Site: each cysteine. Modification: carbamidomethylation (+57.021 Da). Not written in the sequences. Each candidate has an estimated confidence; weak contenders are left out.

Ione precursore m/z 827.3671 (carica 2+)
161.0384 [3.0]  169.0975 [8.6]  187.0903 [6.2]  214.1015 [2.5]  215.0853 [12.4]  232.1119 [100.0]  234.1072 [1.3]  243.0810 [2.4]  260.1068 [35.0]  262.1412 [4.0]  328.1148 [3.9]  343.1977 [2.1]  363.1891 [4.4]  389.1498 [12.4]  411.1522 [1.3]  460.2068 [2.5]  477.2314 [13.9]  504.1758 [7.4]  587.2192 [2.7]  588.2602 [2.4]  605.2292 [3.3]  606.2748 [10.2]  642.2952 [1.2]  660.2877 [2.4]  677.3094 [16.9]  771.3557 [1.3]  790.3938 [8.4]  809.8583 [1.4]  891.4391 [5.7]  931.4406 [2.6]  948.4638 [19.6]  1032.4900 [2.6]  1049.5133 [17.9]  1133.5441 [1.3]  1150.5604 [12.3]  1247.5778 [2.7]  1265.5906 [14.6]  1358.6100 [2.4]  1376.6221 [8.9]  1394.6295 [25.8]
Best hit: CVEDTTGTLAENTDK
Certainty: 0.99
Modifications: only the fixed ones; Precursor mass error: -0.2 ppm; Bonds covered: 12 of 14; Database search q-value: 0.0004; Protein match: Uncharacterized protein (THAPSDRAFT_24564, B8CAS8); Order taken from the database: C1-V2, D14-K15
Peaks accounted for: 232.1119 -> a2, 260.1068 -> b2, 262.1412 -> y2, 343.1977 -> int(GTLA), 363.1891 -> y3, 389.1498 -> b3, 460.2068 -> y4-NH3, 477.2314 -> y4, 504.1758 -> b4, 587.2192 -> b5-H2O, 588.2602 -> y5-H2O, 605.2292 -> b5, 606.2748 -> y5, 660.2877 -> y6-NH3, 677.3094 -> y6, 790.3938 -> y7, 891.4391 -> y8, 931.4406 -> y9-NH3, 948.4638 -> y9, 1032.4900 -> y10-NH3, 1049.5133 -> y10, 1133.5441 -> y11-NH3, 1150.5604 -> y11, 1247.5778 -> y12-H2O, 1265.5906 -> y12, 1376.6221 -> y13-H2O, 1394.6295 -> y13

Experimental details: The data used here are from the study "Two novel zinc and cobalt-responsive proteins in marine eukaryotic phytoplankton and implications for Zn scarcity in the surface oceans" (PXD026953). Conditions of this sample: organism: Thalassiosira pseudonana; strain: CCMP1335; material: whole cells; treatment: cobalt added (no zinc); time: log phase; medium: EDTA-buffered trace metal seawater medium. Protein digestion was performed with trypsin. The instrument used was Q Exactive.